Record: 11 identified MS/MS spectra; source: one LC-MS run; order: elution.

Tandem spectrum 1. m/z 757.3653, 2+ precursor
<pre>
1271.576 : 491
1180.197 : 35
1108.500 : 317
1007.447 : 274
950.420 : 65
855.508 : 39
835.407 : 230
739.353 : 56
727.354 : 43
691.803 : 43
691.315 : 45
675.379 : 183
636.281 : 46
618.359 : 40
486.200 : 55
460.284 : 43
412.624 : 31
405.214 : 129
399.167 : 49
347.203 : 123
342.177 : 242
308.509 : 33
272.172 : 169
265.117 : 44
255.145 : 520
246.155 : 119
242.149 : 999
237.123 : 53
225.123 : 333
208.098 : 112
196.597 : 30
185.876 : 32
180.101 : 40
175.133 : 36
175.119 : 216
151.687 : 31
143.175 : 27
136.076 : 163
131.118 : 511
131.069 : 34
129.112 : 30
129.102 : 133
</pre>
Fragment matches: y1 +R 175.119 | y2 +A 246.155 | y3 +T 347.203 | y4 +L 460.284 | y6 +GT 618.359 | y7 +G 675.379 | y8 +C[Carbamidomethyl] 835.407 | y9 +D 950.420 | y10 +G 1007.447 | y11 +T 1108.500 | y12 +Y 1271.576 | y12++ 636.281 | b2 +LQ 242.149 | b3 +Y 405.214 | y13-H2O++ 691.315 | y13-NH3++ 691.803 | b2-NH3 225.123 | int YT-CO 237.123 | int YT 265.117 | imm R 129.112 | imm Y 136.076
Likeliest peptide: LQYTGDC[Carbamidomethyl]GGTLTAR with an M+1 precursor
Probability correct: 0.90

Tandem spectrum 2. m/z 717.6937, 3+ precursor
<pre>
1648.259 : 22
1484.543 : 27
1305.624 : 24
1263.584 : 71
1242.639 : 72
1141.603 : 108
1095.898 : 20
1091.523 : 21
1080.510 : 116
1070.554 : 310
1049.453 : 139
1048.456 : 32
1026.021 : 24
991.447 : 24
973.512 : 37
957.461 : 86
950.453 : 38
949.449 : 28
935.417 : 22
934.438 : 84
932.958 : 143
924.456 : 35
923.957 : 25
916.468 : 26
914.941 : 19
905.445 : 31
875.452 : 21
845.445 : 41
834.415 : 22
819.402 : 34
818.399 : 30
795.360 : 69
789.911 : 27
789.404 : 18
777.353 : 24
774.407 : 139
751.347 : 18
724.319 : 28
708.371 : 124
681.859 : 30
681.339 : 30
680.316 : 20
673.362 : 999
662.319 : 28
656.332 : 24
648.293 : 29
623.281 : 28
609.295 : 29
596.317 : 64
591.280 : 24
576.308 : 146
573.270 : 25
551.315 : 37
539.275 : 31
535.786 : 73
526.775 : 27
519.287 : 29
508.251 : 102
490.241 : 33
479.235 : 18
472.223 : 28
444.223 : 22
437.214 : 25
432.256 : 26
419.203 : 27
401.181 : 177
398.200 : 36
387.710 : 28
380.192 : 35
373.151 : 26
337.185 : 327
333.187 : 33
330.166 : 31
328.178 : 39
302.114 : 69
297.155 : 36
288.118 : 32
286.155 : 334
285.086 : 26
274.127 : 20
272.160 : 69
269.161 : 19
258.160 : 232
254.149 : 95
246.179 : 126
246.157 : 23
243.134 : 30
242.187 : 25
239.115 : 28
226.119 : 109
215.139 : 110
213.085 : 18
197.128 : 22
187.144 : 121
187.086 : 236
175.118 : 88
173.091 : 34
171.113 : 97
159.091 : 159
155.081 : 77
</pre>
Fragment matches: y1 +R 175.118 | y2 +A 246.157 | y3 +S 333.187 | y4 +V 432.256 | y5 +S 519.287 | y6 +G 576.308 | y7 +P 673.362 | y7++ 337.185 | y8 +T 774.407 | y8++ 387.710 | y9 +A 845.445 | y11 +GA 973.512 | y12 +P 1070.554 | y12++ 535.786 | y13 +A 1141.603 | y14 +T 1242.639 | y17++ +PTH 789.404 | y19++ +AT 875.452 | y20++ +D 932.958 | b2 +VW 286.155 | b3 +D 401.181 | b4 +A 472.223 | b5 +T 573.270 | b10 1080.510 | b13 +PGA 1305.624 | y7-NH3 656.332 | y7-H2O++ 328.178 | y12-H2O++ 526.775 | y15-H2O++ 681.339 | y20-H2O++ 923.957 | y20-NH3++ 924.456 | a2 258.160 | a4 444.223 | int PG 155.081 | int AT 173.091 | int APG 226.119 | int TH 239.115 | int DAT 288.118 | int APGA 297.155 | int WD 302.114 | int WDA 373.151 | int PGAAT 398.200 | int TPTH 437.214 | int PTHTA 508.251 | imm W 159.091 | y17++ isotope 789.911
Likeliest peptide: VWDATPTHTAPGAATPGSVSAR with an M+1 precursor
Probability correct: 0.99

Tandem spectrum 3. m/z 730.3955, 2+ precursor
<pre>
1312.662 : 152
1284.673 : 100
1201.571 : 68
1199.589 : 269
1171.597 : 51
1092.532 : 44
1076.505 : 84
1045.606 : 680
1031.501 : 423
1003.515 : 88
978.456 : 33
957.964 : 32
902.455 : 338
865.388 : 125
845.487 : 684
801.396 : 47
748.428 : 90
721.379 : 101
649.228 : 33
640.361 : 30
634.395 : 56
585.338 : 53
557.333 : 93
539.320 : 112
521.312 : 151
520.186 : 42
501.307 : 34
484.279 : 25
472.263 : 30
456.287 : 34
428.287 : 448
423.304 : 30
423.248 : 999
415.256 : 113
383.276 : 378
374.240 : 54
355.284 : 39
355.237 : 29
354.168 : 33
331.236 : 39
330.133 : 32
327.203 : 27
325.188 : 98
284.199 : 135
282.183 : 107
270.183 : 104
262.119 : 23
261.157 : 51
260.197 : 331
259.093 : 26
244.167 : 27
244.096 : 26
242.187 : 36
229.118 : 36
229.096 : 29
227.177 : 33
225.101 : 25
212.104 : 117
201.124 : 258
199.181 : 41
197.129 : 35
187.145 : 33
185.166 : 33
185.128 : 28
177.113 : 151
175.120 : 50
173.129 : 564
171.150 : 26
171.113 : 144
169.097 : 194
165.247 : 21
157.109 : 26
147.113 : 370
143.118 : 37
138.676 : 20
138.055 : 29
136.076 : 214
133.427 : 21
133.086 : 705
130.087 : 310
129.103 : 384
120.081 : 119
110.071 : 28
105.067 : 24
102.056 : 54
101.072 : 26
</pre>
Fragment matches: y1 +K 147.113 | y2 +L 260.197 | y3 +A 331.236 | y4 +P 428.287 | y5 +E 557.333 | y9 1076.505 | b3 +RII 383.276 | b5 +PC[Carbamidomethyl] 640.361 | b7 +FD 902.455 | b8 +E 1031.501 | b10 +PA 1199.589 | b11 +L 1312.662 | y1-H2O 129.103 | y1-NH3 130.087 | y2-H2O 242.187 | y5-H2O 539.320 | y10-H2O 1171.597 | y11-H2O 1284.673 | a3 355.284 | precursor-NH3++ 721.379 | int PAL 282.183 | int PC[Carbamidomethyl]FD 520.186 | int PC[Carbamidomethyl]FDE 649.228 | imm E 102.056 | imm F 120.081
Likeliest peptide: RIIPC[Carbamidomethyl]FDEPALK with an M+1 precursor
Probability correct: 0.99

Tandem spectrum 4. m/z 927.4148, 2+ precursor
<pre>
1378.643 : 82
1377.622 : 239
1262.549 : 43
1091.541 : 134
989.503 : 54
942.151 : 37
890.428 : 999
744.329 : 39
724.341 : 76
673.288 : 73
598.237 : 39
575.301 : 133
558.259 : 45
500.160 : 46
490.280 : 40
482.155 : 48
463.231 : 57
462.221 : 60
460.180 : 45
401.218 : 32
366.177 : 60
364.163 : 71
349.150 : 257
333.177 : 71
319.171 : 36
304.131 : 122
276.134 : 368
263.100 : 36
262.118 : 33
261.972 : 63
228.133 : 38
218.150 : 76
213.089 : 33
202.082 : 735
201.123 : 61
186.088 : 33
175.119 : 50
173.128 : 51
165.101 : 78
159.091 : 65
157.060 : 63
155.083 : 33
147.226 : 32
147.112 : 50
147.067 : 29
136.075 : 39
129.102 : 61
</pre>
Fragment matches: y1 +K 147.112 | y2 +A 218.150 | y3 +D 333.177 | y4 +E 462.221 | y5 +L 575.301 | y8 +PSM 890.428 | y9 +V 989.503 | y13 1377.622 | b2 +SN 202.082 | b3 +F 349.150 | y1-H2O 129.102 | y2-NH3 201.123 | b4-NH3 460.180 | int NF 262.118 | int FQ 276.134 | int PSMLE 558.259 | int PSMLED 673.288
Likeliest peptide: SNFQN[Deamidated]GDTVPSMLEDAK
Probability correct: 0.90

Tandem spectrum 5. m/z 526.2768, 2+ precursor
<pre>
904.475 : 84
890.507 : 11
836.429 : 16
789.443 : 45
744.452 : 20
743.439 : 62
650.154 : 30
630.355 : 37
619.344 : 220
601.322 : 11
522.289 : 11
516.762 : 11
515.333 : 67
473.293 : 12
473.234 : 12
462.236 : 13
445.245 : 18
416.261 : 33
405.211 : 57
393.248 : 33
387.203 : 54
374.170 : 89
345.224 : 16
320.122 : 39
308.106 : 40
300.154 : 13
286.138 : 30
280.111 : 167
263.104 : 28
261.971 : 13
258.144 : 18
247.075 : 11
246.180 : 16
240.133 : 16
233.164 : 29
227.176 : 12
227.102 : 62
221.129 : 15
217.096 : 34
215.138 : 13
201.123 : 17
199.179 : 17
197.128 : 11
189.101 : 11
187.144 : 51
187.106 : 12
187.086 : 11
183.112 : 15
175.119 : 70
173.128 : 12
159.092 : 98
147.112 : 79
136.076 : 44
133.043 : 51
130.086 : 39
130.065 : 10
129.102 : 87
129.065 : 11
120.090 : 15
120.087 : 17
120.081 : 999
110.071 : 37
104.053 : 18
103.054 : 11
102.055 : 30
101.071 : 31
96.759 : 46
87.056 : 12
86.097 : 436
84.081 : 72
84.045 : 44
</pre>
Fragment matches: y1 +K 147.112 | y2 +V 246.180 | y3 +F 393.248 | y4 +E 522.289 | y5 +P 619.344 | y7 +GL 789.443 | y8 +N[Deamidated] 904.475 | b2 +FN[Deamidated] 263.104 | b3 +G 320.122 | y1-H2O 129.102 | y1-NH3 130.086 | int PE 227.102 | int N[Deamidated]GL 286.138 | int PEF 374.170 | int PEFV 473.234 | imm E-H2O 84.045 | imm K-NH3 84.081 | imm L/I 86.097 | imm E 102.055 | imm F 120.081
Likeliest peptide: FN[Deamidated]GLPEFVK
Probability correct: 0.99

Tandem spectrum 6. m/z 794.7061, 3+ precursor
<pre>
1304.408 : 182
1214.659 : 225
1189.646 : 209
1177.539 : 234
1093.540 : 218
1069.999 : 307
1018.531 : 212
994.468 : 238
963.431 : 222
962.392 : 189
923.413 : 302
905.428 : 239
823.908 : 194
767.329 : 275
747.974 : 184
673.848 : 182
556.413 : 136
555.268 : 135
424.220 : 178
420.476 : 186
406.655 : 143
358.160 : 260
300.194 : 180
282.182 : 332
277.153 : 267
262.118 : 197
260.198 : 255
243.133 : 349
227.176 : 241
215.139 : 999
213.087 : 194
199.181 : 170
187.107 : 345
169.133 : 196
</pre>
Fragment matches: y2 +LK 260.198 | y14++ 823.908 | y15++ +Y 905.428 | y18++ +DVD 1069.999 | b2 +LE 243.133 | b3 +D 358.160 | a2 215.139
Likeliest peptide: LEDVDYADDERIDQIESDLK with an M+1 precursor
Probability correct: 0.90

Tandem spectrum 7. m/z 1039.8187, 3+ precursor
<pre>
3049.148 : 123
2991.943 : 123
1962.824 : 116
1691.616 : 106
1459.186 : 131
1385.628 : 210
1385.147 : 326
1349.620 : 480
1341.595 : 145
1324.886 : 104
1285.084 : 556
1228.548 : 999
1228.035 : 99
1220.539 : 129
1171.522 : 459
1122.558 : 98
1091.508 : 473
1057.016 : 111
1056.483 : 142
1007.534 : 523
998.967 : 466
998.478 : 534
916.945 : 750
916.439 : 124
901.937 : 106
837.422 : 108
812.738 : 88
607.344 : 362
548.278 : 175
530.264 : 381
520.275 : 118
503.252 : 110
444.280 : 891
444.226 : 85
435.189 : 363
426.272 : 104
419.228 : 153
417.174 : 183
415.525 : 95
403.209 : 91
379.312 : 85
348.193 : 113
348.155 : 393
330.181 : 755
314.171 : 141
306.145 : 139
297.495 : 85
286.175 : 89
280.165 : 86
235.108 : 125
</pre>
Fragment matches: y4 444.280 | y5 +Y 607.344 | y7 +TE 837.422 | y9 +GI 1007.534 | y10 +N[Deamidated] 1122.558 | y16++ 916.945 | y17++ +Y 998.478 | y19++ +AD 1091.508 | y20++ +C[Carbamidomethyl] 1171.522 | y21++ +N 1228.548 | y22++ +I 1285.084 | y23++ +E 1349.620 | y24++ +A 1385.147 | b3 +LSF 348.193 | b4 +A 419.228 | b5 +E 548.278 | b24++ 1385.628 | y4-H2O 426.272 | b3-H2O 330.181 | b5-H2O 530.264 | a5 520.275 | int SF 235.108 | int SFA 306.145 | int AEI 314.171 | int FAE 348.155 | int SFAE 435.189
Likeliest peptide: LSFAEINC[Carbamidomethyl]ADYPRPC[Carbamidomethyl]EAN[Deamidated]GITEYPTVK with an M+1 precursor
Probability correct: 0.90

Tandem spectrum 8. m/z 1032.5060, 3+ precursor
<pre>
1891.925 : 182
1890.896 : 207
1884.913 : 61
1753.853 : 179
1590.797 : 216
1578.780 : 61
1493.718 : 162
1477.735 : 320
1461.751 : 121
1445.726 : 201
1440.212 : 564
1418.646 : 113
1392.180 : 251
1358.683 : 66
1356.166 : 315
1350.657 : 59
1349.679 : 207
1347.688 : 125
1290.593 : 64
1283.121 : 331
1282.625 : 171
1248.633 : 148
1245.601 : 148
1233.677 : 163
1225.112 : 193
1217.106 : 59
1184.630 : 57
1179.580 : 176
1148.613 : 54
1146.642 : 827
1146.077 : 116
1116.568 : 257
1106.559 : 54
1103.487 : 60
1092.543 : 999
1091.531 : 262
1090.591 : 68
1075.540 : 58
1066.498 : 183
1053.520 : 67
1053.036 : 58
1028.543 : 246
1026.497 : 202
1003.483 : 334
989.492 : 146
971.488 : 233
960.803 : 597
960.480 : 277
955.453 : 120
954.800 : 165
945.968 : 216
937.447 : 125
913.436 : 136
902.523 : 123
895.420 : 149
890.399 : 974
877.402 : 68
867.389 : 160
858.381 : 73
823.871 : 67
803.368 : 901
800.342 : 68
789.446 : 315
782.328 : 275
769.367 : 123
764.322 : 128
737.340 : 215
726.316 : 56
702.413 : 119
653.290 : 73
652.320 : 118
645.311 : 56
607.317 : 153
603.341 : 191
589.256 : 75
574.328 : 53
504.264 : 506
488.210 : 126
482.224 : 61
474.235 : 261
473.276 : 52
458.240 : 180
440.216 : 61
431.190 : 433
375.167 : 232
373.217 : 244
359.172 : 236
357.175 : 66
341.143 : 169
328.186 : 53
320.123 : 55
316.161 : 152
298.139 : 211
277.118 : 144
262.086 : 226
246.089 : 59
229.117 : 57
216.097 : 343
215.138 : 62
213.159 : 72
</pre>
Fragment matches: y5 603.341 | y6 +V 702.413 | y7 +S 789.446 | y8 +L 902.523 | y10 +PF 1146.642 | y11 +S 1233.677 | y13 +NN 1461.751 | y14 +E 1590.797 | y15 +Y 1753.853 | y16 +H 1890.896 | y16++ 945.968 | y18++ +TI 1053.036 | y20++ +SV 1146.077 | y22++ +GT 1225.112 | y23++ +D 1282.625 | y24++ +F 1356.166 | y26++ +PA 1440.212 | b2 +NT 216.097 | y16-NH3++ 937.447 | precursor-NH3+++ 1026.497 | int PAF 316.161 | int FDG 320.123 | int PAFD 431.190 | int PAFDG 488.210 | int PAFDGT 589.256 | y23++ isotope 1283.121
Likeliest peptide: NTPAFDGTSVTIHYENNSPFLSVVSLER with an M+1 precursor
Probability correct: 0.98

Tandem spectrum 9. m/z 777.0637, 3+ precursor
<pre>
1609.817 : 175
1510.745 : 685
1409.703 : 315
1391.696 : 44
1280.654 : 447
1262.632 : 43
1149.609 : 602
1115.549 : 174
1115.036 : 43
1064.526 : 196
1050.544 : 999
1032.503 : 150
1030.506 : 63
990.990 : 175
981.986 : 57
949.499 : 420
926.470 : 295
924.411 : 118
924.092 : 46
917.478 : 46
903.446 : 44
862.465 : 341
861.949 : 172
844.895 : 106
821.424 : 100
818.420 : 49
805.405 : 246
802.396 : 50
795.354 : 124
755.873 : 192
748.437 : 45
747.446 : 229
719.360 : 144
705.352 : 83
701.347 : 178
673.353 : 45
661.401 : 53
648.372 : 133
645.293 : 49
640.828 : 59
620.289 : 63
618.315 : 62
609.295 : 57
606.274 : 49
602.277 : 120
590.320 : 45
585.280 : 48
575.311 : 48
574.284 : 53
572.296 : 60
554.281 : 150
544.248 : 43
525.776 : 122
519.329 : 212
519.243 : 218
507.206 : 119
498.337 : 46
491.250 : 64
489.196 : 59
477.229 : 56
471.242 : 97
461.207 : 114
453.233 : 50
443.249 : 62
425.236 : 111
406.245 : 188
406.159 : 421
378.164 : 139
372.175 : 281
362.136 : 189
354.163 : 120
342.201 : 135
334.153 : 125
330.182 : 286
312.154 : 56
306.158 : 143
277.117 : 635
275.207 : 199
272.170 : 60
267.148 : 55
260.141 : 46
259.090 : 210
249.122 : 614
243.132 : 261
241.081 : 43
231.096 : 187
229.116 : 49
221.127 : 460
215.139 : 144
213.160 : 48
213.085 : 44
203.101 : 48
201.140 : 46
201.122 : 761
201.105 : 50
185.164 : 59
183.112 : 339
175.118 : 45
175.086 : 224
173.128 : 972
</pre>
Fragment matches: y2 +KK 275.207 | y3 +M 406.245 | y4 +L 519.329 | y5 +E 648.372 | y6 +V 747.446 | y7 +D 862.465 | y8 +S 949.499 | y9 +T 1050.544 | y9++ 525.776 | y10 +V 1149.609 | y10++ 575.311 | y11 +M 1280.654 | y11++ 640.828 | y12 +E 1409.703 | y12++ 705.352 | y13 +T 1510.745 | y13++ 755.873 | y14 +V 1609.817 | y14++ 805.405 | y15++ +L 861.949 | y16++ +E 926.470 | y17++ +E 990.990 | y18++ +F 1064.526 | y19++ +T 1115.036 | b2 +VT 201.122 | b4 +FE 477.229 | b5 +E 606.274 | b6 +L 719.360 | b7 +V 818.420 | y11-H2O 1262.632 | y12-H2O 1391.696 | y17-H2O++ 981.986 | b2-H2O 183.112 | b3-H2O 330.182 | b6-H2O 701.347 | b9-H2O 1030.506 | a2 173.128 | int LV-CO 185.164 | int TE-CO 203.101 | int TE-H2O 213.085 | int LV 213.160 | int EL-CO 215.139 | int TF-CO 221.127 | int VE 229.116 | int TE 231.096 | int EE-H2O 241.081 | int EL 243.132 | int TF 249.122 | int EE 259.090 | int MK 260.141 | int FE 277.117 | int ELV 342.201 | int EEL-H2O 354.163 | int TEM 362.136 | int EEL 372.175 | int TFE 378.164 | int FEE 406.159 | int ELVT 443.249 | int VTEM 461.207 | int EELV 471.242 | int TFEE 507.206 | int FEEL 519.243
Likeliest peptide: VTFEELVTEMVTSDVELMKK with an M+1 precursor
Probability correct: 0.99

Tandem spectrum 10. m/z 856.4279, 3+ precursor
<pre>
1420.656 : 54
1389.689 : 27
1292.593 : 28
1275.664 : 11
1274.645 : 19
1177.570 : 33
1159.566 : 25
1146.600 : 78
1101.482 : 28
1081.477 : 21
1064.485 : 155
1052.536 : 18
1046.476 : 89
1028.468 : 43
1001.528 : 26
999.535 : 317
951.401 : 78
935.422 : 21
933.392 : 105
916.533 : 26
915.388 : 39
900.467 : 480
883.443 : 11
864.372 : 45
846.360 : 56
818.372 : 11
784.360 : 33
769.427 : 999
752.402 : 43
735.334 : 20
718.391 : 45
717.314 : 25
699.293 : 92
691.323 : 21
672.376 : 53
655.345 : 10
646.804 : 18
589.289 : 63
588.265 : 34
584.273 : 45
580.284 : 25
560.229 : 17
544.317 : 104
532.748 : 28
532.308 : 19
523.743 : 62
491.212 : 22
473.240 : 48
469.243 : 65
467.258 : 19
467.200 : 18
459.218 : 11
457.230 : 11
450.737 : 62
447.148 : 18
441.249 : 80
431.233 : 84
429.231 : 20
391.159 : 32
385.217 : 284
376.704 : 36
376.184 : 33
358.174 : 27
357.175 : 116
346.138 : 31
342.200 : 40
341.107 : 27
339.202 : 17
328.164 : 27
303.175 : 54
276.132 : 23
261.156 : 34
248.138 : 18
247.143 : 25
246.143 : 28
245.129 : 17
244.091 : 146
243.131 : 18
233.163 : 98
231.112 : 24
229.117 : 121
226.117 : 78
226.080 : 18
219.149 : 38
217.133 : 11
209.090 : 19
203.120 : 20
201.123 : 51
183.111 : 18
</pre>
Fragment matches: y2 +QR 303.175 | y3 +Q 431.233 | y4 +L 544.317 | y5 +Q 672.376 | y6 +P 769.427 | y6++ 385.217 | y7 +M 900.467 | y7++ 450.737 | y8 +V 999.535 | y9 +F 1146.600 | y11 +DQ 1389.689 | b7 864.372 | b8 +S 951.401 | b9 +I 1064.485 | b10 +L 1177.570 | b11 +D 1292.593 | b12 +Q 1420.656 | y5-NH3 655.345 | y6-NH3 752.402 | y6-NH3++ 376.704 | y7-NH3 883.443 | b2-H2O 209.090 | b4-H2O 469.243 | b5-H2O 584.273 | b6-H2O 699.293 | b7-H2O 846.360 | b8-H2O 933.392 | b9-H2O 1046.476 | b10-H2O 1159.566 | int SI-H2O 183.111 | int SI 201.123 | int PF-CO 217.133 | int FV-CO 219.149 | int PQ 226.117 | int ID 229.117 | int DQ 244.091 | int PF 245.129 | int FV 247.143 | int QF-CO 248.138 | int QF 276.132 | int PQL 339.202 | int ILD 342.200 | int LDQ 357.175 | int FID 376.184 | int DQF 391.159 | int SILD 429.231 | int PQLQ 467.258 | int PFID 473.240 | int FIDD 491.212 | int PFIDD 588.265 | int PFIDDF 735.334
Likeliest peptide: EPFIDDFSILDQFVMPQLQQR with an M+1 precursor
Probability correct: 0.99

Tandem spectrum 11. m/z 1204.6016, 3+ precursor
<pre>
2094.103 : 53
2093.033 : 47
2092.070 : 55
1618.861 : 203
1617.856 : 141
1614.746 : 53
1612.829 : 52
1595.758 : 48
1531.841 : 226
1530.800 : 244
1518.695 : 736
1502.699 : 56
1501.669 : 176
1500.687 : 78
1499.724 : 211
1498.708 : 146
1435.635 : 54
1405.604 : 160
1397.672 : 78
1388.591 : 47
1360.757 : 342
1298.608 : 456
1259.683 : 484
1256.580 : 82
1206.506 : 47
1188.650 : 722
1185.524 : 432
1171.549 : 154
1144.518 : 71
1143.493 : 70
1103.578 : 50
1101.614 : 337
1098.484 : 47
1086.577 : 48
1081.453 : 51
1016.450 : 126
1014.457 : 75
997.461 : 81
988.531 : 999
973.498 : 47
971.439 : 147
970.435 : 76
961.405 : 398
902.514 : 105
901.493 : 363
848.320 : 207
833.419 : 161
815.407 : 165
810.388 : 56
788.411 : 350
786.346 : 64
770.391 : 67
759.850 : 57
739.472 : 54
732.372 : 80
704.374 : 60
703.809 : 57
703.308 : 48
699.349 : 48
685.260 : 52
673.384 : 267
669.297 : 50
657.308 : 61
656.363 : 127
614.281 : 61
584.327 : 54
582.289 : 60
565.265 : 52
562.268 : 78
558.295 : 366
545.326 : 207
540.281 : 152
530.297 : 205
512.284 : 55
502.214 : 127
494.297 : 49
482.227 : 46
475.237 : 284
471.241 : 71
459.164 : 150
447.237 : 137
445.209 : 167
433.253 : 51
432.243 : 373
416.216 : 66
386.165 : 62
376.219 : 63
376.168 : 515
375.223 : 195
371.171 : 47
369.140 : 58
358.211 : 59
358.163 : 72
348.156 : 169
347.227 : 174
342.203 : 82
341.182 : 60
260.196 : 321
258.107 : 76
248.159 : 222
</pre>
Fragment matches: y2 +LK 260.196 | y3 +D 375.223 | y4 +G 432.243 | y5 +L 545.326 | y6 +Q 673.384 | y7 +D 788.411 | y8 +L 901.493 | y9 +S 988.531 | y10 +I 1101.614 | y11 +S 1188.650 | y12 +A 1259.683 | y16 1617.856 | y20 2092.070 | b3 +EAF 348.156 | b4 +P 445.209 | b5 +I 558.295 | b9 1016.450 | b12 +PEY 1405.604 | b13 +I 1518.695 | y6-NH3 656.363 | y7-H2O 770.391 | b5-H2O 540.281 | b12-NH3 1388.591 | b13-H2O 1500.687 | b13-NH3 1501.669 | a5 530.297 | int FPI 358.211 | int PFM 376.168 | int PSC[Carbamidomethyl]N 459.164 | int PFMV 475.237 | int PFMVS 562.268 | int PIPSC[Carbamidomethyl]N 669.297 | int PSC[Carbamidomethyl]NPE 685.260 | y16 isotope 1618.861
Likeliest peptide: EAFPIPSC[Carbamidomethyl]NPEYIPFMVSGLTASISLDQLGDLK with an M+2 precursor
Probability correct: 0.99

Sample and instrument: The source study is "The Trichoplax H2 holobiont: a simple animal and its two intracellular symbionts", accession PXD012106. The origin of the sample is Trichoplax sp. H2. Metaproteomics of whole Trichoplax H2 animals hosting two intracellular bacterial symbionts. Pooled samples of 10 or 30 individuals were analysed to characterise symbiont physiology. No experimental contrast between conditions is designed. Recorded for this sample: material: whole animals. Enzyme: trypsin. Note that the data were acquired on Q Exactive with HCD fragmentation.